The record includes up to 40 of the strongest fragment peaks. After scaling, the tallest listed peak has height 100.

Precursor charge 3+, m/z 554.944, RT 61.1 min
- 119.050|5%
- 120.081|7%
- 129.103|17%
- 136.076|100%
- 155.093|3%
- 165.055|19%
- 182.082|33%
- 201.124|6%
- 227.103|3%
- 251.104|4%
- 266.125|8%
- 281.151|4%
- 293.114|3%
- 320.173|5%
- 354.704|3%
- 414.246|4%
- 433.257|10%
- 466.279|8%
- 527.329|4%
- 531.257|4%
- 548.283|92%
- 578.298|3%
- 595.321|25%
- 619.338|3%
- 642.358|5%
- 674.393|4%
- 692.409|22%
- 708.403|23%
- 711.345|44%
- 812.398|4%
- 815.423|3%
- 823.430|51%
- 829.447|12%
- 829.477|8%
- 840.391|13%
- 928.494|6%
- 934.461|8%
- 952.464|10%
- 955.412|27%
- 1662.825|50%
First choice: RYLDYEDLERKY
Estimated probability: 0.99
Molecular formula: C75H111N19O24 | Backbone bonds with an ion: 9 of 11 | Protein: Lysine-specific demethylase 4C (KDM4C, Q9H3R0) | Organism: Homo sapiens | Residues whose order the peaks leave open: R1-Y2, R10-K11
Peak annotations: 182.082 y1, 466.279 y3, 595.321 y4, 708.403 y5, 354.704 y5^2+, 823.430 y6, 952.464 y7, 320.173 b2, 433.257 b3, 548.283 b4, 711.345 b5, 840.391 b6, 955.412 b7, 578.298 y4-17, 934.461 y7-18, 531.257 b4-17, 812.398 a6, 293.114 int(YE), 414.246 int(ERK), 527.329 int(LERK), 136.076 Y immonium

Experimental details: The sample material stems from Homo sapiens. Experimental condition: extract: MHC class I immunoprecipitated peptides. Protease digestion: not performed. Analysis was carried out on orbitrap.